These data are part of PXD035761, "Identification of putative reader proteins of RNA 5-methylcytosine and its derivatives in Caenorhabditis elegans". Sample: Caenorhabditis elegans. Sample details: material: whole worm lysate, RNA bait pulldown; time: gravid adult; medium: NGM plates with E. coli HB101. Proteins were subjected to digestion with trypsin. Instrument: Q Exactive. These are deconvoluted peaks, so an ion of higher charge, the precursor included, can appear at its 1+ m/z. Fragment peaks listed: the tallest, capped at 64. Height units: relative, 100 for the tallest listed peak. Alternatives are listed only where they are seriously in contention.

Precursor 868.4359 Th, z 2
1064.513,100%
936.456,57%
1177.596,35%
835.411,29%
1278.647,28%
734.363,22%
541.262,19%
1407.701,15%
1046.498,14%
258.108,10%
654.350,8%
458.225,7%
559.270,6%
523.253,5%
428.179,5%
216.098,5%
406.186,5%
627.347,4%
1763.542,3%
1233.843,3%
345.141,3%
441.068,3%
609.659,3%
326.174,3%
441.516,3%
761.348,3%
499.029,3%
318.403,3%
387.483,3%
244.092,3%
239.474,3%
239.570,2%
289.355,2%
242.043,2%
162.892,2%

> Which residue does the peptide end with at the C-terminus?
Arginine (R)

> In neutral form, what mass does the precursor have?
By the relation M = (m/z − 1.00728) × 2, M is 1734.857 Da.

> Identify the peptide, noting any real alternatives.
LSQETIQTTGSAIQCR
Est. probability: 99%

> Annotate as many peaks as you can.
406.186 (y_3) | 734.363 (y_7) | 835.411 (y_8) | 936.456 (y_9) | 1064.513 (y_10) | 1177.596 (y_11) | 1278.647 (y_12) | 1407.701 (y_13) | 458.225 (b_4) | 559.270 (b_5) | 1046.498 (y_10-H2O) | 541.262 (b_5-H2O) | 654.350 (b_6-H2O) | 216.098 (internal SQ) | 258.108 (internal QE) | 345.141 (internal SQE)

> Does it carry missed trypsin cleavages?
Count: 0.

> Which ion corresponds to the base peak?
The peak at m/z 1064.513 belongs to y_10, i.e. the last 10 residues (QTTGSAIQCR), charge 1+.